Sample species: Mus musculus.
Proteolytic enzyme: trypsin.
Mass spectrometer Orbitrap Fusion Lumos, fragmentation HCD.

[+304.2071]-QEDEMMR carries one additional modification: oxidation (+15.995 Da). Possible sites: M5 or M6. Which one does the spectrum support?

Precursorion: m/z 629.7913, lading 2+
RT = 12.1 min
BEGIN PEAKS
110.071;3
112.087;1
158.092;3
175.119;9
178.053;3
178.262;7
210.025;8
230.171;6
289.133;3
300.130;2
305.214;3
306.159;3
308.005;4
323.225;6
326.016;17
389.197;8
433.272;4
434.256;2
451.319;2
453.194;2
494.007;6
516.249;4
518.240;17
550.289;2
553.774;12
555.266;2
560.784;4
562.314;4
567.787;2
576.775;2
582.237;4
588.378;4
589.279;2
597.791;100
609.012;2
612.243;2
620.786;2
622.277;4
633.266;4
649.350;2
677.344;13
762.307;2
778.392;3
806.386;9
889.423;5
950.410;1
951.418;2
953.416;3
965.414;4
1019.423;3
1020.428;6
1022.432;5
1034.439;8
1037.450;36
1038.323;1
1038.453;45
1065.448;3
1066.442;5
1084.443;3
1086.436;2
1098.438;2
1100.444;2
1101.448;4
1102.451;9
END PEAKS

Fits M5, not M6: y2 at 306.159 and b5 at 953.416. [+304.2071]-QEDEM[+15.9949]MR, with M5 as the site.

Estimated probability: 0.99
Fragment ions:
* 112.087 = imm(R-NH3)
* 158.092 = y1-NH3
* 175.119 = y1
* 289.133 = y2-NH3
* 305.214 = tag ion
* 306.159 = y2
* 389.197 = y3-CH4SO
* 433.272 = b1
* 453.194 = y3
* 518.240 = y4-CH4SO
* 562.314 = b2
* 582.237 = y4
* 597.791 = prec-CH4SO 2+
* 620.786 = prec-H2O 2+
* 633.266 = y5-CH4SO
* 649.350 = a3
* 677.344 = b3
* 762.307 = y6-CH4SO
* 778.392 = a4
* 806.386 = b4
* 889.423 = b5-CH4SO
* 953.416 = b5
* 1066.442 = b6-H2O